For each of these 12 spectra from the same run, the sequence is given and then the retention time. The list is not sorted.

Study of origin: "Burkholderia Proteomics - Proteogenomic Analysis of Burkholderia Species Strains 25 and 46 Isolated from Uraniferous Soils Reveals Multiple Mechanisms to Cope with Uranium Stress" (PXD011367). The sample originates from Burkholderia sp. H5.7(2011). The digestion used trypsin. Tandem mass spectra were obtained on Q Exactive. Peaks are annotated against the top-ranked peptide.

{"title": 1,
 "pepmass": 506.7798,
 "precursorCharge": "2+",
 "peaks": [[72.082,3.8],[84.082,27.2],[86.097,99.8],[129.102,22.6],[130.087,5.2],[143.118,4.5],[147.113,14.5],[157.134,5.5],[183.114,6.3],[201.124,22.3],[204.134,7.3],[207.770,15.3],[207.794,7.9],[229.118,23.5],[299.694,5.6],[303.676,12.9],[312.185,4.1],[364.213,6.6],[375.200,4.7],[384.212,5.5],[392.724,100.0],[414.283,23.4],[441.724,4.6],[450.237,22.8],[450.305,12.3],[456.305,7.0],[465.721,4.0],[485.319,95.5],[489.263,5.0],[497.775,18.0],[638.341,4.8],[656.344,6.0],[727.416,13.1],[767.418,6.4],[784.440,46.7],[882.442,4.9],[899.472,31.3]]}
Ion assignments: y1 +K 147.11, y2 +G 204.13, y4 +GN 375.20, y7 +PVR 727.42, y7(2+) 364.21, y8 +G 784.44, y8(2+) 392.72, y9 +D 899.47, y9(2+) 450.24, b2 +LD 229.12, y1-18 129.10, y1-17 130.09, y8-17 767.42, y8-17(2+) 384.21, y9-17 882.44, y9-17(2+) 441.72, a2 201.12, p-18(2+) 497.78, immonium V 72.08, immonium K-17 84.08, immonium L/I 86.10
Possible peptides:
- LDGPVRGNGK (0.99)
Elution time: 20.1 minutes

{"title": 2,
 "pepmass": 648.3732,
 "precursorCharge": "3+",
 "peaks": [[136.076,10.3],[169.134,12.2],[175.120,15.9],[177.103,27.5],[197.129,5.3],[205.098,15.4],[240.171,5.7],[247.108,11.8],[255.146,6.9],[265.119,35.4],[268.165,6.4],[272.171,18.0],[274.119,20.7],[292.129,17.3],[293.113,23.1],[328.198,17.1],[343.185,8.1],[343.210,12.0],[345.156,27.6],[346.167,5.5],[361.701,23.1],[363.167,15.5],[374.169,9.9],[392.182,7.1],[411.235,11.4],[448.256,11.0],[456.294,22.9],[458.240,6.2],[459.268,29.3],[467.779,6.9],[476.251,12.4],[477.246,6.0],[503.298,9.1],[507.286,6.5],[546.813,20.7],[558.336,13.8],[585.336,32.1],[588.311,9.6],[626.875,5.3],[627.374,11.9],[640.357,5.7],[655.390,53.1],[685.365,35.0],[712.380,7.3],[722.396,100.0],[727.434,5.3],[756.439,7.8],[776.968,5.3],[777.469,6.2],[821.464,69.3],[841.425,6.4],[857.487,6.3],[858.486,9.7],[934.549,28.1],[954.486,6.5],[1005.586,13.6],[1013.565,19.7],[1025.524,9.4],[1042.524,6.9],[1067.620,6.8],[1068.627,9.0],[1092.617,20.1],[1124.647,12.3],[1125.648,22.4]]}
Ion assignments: y1 +R 175.12, y5 459.27, y6 +V 558.34, y7 +P 655.39, y7(2+) 328.20, y8 +T 756.44, y9 +T 857.49, y11 +PL 1067.62, y12 +G 1124.65, y13(2+) +K 626.88, b2 +EY 293.11, b3 +V 392.18, b3-18 374.17, b11-18(2+) 585.34, a2 265.12, int GPL 268.17, immonium Y 136.08, y11 M+1 1068.63
Possible peptides:
- EYVVSIKGPLTTPVGGGIR (0.99)
Elution time: 40.7 minutes

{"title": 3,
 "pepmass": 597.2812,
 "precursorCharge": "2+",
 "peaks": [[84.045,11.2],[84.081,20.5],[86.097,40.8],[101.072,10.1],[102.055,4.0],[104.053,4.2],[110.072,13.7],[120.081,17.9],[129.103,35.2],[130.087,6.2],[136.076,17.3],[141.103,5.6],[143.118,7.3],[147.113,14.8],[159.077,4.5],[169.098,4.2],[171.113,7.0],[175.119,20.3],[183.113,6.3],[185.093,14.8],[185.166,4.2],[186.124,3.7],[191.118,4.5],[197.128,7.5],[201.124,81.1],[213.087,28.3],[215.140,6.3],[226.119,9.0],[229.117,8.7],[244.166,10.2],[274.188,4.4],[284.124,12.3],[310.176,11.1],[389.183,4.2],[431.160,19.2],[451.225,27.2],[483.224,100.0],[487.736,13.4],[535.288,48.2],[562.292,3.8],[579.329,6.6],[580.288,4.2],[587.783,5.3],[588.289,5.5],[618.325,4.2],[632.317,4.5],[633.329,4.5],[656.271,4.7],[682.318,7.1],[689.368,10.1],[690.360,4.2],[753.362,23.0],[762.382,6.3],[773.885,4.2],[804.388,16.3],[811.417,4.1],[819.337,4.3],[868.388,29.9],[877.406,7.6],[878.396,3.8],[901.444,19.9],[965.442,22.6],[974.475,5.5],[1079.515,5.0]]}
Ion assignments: y1 +K 147.11, y2 +Y 310.18, y4 +PQ 535.29, y5 +M[Oxidation] 682.32, y6 +A 753.36, y7 +D 868.39, y8 +P 965.44, y8(2+) 483.22, b2 +DL 229.12, y1-18 129.10, y1-17 130.09, y5-64 618.33, y7-64 804.39, y8-64 901.44, y8-64(2+) 451.23, a2 201.12, int PD-28 185.09, int PD 213.09, int PQ 226.12, int PDA 284.12, int PQY 389.18, int PDAM[Oxidation] 431.16, int PDAM[Oxidation]PQ 656.27, immonium Q-17 84.05, immonium K-17 84.08, immonium L/I 86.10, immonium Q 101.07, immonium M 104.05, immonium Y 136.08
Possible peptides:
- DLPDAM[Oxidation]PQYK (0.99)
Elution time: 29.1 minutes

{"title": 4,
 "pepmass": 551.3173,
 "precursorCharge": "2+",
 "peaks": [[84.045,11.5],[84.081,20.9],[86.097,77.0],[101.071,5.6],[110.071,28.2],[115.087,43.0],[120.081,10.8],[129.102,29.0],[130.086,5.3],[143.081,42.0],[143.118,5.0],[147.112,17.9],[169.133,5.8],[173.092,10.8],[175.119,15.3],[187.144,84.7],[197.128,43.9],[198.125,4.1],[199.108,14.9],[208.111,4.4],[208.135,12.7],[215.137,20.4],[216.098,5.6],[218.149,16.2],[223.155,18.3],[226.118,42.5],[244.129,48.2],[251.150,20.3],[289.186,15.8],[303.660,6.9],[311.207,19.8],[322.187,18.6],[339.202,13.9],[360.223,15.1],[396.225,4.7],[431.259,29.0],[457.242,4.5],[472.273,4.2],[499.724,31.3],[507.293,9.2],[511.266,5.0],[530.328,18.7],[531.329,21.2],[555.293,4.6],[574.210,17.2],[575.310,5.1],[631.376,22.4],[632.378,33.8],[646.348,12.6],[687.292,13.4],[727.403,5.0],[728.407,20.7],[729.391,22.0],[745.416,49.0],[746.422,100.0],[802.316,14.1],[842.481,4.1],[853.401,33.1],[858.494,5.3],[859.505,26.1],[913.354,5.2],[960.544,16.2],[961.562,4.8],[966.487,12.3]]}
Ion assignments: y1 +K 147.11, y2 +A 218.15, y3 +A 289.19, y4 +A 360.22, y5 +A 431.26, y6 +V 530.33, y7 +T 631.38, y8 +N 745.42, y9 +L 858.49, b2 +AA 143.08, b3 +T 244.13, y1-18 129.10, y1-17 130.09, y8-18 727.40, b3-18 226.12, b4-18 339.20, a2 115.09, immonium K-17 84.08, immonium L/I 86.10
Possible peptides:
- AATLNTVAAAAK (0.99)
Elution time: 28.0 minutes

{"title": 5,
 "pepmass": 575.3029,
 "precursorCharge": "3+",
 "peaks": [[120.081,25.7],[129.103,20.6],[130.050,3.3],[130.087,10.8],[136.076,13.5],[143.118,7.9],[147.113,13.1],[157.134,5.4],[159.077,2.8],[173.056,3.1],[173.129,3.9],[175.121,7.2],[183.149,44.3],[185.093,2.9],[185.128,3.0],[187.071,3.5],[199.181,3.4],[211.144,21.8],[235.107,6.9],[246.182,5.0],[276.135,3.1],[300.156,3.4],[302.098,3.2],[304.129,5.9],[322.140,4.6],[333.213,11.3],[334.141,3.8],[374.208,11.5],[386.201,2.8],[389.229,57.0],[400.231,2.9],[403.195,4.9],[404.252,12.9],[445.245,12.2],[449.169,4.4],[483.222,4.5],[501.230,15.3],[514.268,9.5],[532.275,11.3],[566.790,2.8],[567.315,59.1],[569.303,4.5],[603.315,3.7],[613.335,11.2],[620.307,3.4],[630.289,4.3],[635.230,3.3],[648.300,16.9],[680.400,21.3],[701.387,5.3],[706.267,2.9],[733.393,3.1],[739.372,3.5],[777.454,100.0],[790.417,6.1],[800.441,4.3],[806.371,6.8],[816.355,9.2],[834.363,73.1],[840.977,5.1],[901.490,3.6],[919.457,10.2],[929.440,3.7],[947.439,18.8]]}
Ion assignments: y1 +K 147.11, y2 +V 246.18, y3 +S 333.21, y4 +A 404.25, y5 +Y 567.32, y6 +I 680.40, y7 +P 777.45, y7(2+) 389.23, b4 386.20, b5 +D 501.23, b6 +F 648.30, b8 +EG 834.36, b9 +I 947.44, y1-18 129.10, y1-17 130.09, b4-17(2+) 185.09, b5-18 483.22, b6-18 630.29, b8-18 816.36, b9-18 929.44, a6 620.31, a8 806.37, a9 919.46, p-18(3+) 569.30, int AS 159.08, int IP-28 183.15, int GE 187.07, int IP 211.14, int YA 235.11, int EGI 300.16, int GED 302.10, int YAS-18 304.13, int YAS 322.14, int FEG 334.14, int PIY 374.21, int PIYA 445.25, int GEDF 449.17, int PIYAS 532.28, immonium F 120.08, immonium Y 136.08
Possible peptides:
- KAGEDFEGIPIYASVK (0.99)
Elution time: 39.6 minutes

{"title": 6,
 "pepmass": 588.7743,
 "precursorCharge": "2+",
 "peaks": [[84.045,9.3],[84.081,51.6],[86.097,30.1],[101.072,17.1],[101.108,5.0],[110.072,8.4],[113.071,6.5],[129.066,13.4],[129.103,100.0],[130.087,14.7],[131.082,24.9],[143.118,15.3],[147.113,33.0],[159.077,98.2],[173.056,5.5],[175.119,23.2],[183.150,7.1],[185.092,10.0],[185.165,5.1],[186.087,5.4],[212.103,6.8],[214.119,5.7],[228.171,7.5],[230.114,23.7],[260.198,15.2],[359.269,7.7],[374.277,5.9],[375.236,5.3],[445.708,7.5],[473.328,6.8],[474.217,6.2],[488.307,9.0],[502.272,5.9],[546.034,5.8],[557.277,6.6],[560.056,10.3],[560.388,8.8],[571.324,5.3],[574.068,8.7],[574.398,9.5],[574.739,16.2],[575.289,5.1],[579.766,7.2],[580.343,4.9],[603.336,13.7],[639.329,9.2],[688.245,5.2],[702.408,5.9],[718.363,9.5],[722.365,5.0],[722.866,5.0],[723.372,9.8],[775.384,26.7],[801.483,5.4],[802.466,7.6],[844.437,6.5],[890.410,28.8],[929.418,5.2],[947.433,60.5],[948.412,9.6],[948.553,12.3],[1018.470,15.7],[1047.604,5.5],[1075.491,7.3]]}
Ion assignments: y1 +K 147.11, y2 +I 260.20, y3 +V 359.27, y4 +E 488.31, y5 +D 603.34, y6 +D 718.36, y7 +G 775.38, y8 +D 890.41, y8(2+) 445.71, y9 +G 947.43, y9(2+) 474.22, y10 +A 1018.47, y11 +G 1075.49, b2 +TG 159.08, b3 +A 230.11, y1-18 129.10, y1-17 130.09, y9-18 929.42, b3-18 212.10, a2 131.08, p-18(2+) 579.77, int GA-28 101.07, int GA 129.07, int GD 173.06, int GAG 186.09, immonium E-18 84.05, immonium K-17 84.08, immonium L/I 86.10, immonium K 101.11
Possible peptides:
- TGAGDGDDEVIK (0.99)
Elution time: 24.2 minutes

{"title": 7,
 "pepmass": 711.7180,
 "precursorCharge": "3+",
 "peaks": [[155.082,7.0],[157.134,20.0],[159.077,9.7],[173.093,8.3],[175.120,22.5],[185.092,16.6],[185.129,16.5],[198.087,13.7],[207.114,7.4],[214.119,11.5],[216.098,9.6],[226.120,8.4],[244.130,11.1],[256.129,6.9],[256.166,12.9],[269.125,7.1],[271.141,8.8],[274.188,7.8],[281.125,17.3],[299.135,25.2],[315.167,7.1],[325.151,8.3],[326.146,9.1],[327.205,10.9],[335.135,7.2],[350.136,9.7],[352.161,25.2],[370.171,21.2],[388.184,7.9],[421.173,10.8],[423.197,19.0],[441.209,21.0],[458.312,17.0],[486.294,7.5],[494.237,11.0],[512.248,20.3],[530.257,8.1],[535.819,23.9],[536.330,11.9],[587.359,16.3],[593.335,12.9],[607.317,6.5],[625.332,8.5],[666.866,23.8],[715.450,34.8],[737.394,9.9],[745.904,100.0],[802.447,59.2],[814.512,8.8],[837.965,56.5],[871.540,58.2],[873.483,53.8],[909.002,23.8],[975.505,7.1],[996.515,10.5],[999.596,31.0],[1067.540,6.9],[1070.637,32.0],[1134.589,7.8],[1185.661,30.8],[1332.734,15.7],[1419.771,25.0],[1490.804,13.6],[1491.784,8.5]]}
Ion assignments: y1 +R 175.12, y2 +V 274.19, y4 +AI 458.31, y5 +E 587.36, y6 +K 715.45, y7 +V 814.51, y8 +G 871.54, y9 +Q 999.60, y10 +A 1070.64, y10(2+) 535.82, y11 +D 1185.66, y11(2+) 593.34, y12 +F 1332.73, y12(2+) 666.87, y13 +S 1419.77, y14 +A 1490.80, y14(2+) 745.90, y15(2+) +L 802.45, y16(2+) +A 837.97, y17(2+) +A 873.48, y18(2+) +A 909.00, b3 +GGT 216.10, b5 +TA 388.18, b7 +AA 530.26, y14-17(2+) 737.39, b3-18 198.09, b4-18 299.14, b5-18 370.17, b6-18 441.21, b7-18 512.25, b8-18 625.33, int TA-18 155.08, int AL-28 157.13, int GT 159.08, int TA 173.09, int AL 185.13, int AAA 214.12, int TAA-18 226.12, int TAA 244.13, int AAL 256.17, int TAAA 315.17, int AAAL 327.21, int SFD 350.14, int ASFD 421.17
Possible peptides:
- GGTTAAALASFDAQGVKEAIVR (0.99)
Elution time: 42.3 minutes

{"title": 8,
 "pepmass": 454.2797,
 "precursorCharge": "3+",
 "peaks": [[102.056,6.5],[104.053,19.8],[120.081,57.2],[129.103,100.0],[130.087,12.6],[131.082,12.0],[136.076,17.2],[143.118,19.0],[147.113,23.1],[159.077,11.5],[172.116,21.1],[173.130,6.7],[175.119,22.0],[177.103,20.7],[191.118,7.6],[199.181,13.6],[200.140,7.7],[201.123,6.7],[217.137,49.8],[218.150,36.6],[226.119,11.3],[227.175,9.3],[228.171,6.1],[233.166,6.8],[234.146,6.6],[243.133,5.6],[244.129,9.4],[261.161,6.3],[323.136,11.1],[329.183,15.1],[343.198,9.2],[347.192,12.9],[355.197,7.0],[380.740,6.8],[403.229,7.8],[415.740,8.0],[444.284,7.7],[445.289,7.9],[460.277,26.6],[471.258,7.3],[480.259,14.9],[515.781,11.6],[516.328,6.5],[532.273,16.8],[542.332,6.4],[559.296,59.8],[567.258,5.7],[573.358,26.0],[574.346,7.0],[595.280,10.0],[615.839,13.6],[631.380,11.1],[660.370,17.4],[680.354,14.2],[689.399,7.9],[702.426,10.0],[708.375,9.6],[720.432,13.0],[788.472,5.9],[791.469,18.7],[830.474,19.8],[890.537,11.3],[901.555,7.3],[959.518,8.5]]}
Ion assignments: y1 +K 147.11, y2 +A 218.15, y3 +E 347.19, y4 +I 460.28, y5 +L 573.36, y6 +F 720.43, y7 +A 791.47, y8 +V 890.54, y11(2+) +KDK 631.38, b2 +VK 228.17, b3 +D 343.20, b7 788.47, b8 +L 901.56, y1-18 129.10, y1-17 130.09, y2-18 200.14, y2-17 201.12, y3-18 329.18, y6-18 702.43, immonium E 102.06, immonium F 120.08
Possible peptides:
- VKDKVAFLIEAK (0.99)
Elution time: 32.7 minutes

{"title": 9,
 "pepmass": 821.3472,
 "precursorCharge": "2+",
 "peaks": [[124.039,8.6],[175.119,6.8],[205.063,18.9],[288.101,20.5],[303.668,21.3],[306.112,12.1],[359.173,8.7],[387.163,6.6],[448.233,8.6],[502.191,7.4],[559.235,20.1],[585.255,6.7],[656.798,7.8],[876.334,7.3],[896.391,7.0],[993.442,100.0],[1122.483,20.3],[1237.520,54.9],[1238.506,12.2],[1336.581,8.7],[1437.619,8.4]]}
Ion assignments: y1 +R 175.12, y4 +AMA 448.23, y8 896.39, y9 +P 993.44, y10 +E 1122.48, y11 +D 1237.52, y12 +V 1336.58, y13 +T 1437.62, b2 +GM[Oxidation] 205.06, b3 +T 306.11, b3-18 288.10, b5-18 502.19
Possible peptides:
- GM[Oxidation]TVDEPAFDDAMAR (0.99)
Elution time: 36.5 minutes

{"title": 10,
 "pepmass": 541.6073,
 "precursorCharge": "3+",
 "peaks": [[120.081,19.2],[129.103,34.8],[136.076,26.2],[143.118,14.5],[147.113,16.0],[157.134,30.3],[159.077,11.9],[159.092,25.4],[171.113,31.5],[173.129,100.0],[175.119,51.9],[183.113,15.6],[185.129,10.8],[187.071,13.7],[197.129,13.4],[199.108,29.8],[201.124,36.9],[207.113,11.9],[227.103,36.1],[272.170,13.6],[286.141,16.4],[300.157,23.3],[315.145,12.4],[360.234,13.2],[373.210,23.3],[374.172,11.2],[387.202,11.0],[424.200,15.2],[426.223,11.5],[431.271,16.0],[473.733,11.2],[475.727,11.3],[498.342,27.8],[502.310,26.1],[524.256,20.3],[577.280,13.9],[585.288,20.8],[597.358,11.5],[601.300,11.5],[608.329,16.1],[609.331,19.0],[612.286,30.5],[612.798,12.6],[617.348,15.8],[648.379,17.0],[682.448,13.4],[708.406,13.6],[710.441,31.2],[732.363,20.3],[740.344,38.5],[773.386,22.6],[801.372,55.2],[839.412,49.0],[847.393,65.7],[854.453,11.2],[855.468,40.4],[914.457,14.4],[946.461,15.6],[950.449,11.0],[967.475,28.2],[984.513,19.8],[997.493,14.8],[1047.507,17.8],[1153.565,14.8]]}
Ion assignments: y1 +R 175.12, y3 +HN 426.22, y5 +GE 612.29, y6 +Q 740.34, y7 +V 839.41, y8 +Q 967.48, y9 +W 1153.57, y9(2+) 577.28, y10(2+) +A 612.80, b2 +LG 171.11, b3 +E 300.16, y8-17 950.45, y8-17(2+) 475.73, a2 143.12, int GEV 286.14, immonium W 159.09
Possible peptides:
- LGEVAWQVQGEHNR (0.99)
Elution time: 30.7 minutes

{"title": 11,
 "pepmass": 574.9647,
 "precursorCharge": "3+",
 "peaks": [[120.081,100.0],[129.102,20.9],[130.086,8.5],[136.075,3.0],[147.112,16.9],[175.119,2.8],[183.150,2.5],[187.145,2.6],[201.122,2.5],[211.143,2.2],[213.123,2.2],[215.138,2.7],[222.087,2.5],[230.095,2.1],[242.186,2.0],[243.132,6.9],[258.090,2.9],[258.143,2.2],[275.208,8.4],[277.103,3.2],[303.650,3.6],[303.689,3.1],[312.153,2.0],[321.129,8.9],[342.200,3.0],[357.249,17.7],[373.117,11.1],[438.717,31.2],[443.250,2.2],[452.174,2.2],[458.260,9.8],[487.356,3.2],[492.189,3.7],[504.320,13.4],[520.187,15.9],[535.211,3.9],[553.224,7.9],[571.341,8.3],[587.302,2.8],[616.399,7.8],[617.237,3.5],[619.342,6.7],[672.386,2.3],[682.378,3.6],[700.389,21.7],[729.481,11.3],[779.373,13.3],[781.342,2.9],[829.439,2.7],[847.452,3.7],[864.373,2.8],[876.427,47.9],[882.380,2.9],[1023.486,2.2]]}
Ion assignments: y1 +K 147.11, y3 +PI 357.25, y4 +F 504.32, y5 +D 619.34, y6 +C[Carbamidomethyl] 779.37, y7 +P 876.43, y7(2+) 438.72, y8 +F 1023.49, b2 +KE 258.14, b4 +SL 458.26, b5 +L 571.34, b6 +E 700.39, b7 +F 847.45, y1-18 129.10, y1-17 130.09, y2-18 242.19, b6-18 682.38, b7-18 829.44, a6 672.39, int PI-28 183.15, int SL 201.12, int PI 211.14, int LE-28 215.14, int PC[Carbamidomethyl]-28 230.10, int LE 243.13, int PC[Carbamidomethyl] 258.09, int PC[Carbamidomethyl]D 373.12, int ESLL 443.25, int FPC[Carbamidomethyl]D 520.19, int PC[Carbamidomethyl]DFP 617.24, immonium F 120.08
Possible peptides:
- KESLLEFPC[Carbamidomethyl]DFPIK (0.99)
Elution time: 48.9 minutes

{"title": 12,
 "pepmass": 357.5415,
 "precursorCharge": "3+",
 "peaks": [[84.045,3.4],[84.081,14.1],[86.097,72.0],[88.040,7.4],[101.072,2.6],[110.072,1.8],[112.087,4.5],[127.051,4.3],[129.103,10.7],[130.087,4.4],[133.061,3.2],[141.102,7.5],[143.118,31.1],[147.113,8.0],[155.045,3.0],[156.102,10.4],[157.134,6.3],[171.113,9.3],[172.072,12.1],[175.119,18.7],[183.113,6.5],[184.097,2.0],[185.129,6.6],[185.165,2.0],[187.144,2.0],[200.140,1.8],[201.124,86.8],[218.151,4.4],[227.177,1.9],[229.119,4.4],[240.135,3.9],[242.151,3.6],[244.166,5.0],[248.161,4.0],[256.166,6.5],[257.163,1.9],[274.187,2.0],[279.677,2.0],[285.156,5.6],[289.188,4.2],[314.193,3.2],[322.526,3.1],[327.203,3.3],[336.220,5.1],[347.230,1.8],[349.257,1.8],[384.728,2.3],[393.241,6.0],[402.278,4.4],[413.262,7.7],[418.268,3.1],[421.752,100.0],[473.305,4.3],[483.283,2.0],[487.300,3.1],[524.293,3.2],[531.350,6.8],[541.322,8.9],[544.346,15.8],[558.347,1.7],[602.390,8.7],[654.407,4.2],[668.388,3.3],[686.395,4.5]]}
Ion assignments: y1 +R 175.12, y4 +QVR 558.35, y4(2+) 279.68, y5(2+) +L 336.22, y6(2+) +N 393.24, y7(2+) +G 421.75, b2 +DI 229.12, y2-17 314.19, y3-17 413.26, y4-17 541.32, y5-17 654.41, y6-17(2+) 384.73, a1 88.04, a2 201.12, int IG-28 143.12, int IG 171.11, int GN 172.07, int LQ 242.15, int IGN 285.16, immonium Q-17 84.05, immonium L/I 86.10, immonium Q 101.07, immonium R-17 112.09
Possible peptides:
- DIGNLQVRR (0.99)
Elution time: 26.1 minutes